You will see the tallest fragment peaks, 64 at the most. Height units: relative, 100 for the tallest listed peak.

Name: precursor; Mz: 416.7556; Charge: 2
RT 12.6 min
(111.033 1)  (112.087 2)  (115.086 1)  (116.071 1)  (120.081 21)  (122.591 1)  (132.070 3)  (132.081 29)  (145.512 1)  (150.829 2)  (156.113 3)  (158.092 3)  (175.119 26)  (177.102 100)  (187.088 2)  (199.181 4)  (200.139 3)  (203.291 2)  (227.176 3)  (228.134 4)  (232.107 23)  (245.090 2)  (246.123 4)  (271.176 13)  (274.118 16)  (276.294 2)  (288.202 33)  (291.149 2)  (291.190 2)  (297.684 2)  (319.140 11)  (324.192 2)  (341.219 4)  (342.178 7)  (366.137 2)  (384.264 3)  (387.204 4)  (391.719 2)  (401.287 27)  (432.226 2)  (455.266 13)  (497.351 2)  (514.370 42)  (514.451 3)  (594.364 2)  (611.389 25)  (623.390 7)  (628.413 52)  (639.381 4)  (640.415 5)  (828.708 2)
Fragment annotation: {"175.119": "y1", "288.202": "y2", "401.287": "y3", "514.370": "y4", "628.413": "y5", "319.140": "b3", "432.226": "b4", "158.092": "y1-NH3", "271.176": "y2-NH3", "384.264": "y3-NH3", "611.389": "y5-NH3", "187.088": "b2-H2O", "177.102": "a2", "199.181": "internal LI-CO", "200.139": "internal NL-CO", "227.176": "internal LI", "228.134": "internal NL", "341.219": "internal NLI", "112.087": "imm(R-NH3)", "120.081": "imm(F)"}
Candidates, best first:
1) GFNLILR	99%
Molecular formula: C39H65N11O9
Monoisotopic mass: 831.4967 Da
Measured neutral mass: 831.497 Da
Stretches of unproven order: G1-F2

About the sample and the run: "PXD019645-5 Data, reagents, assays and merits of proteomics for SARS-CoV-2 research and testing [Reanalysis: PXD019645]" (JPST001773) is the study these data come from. Enzyme: trypsin. What were the spectra measured on? Orbitrap Fusion Lumos.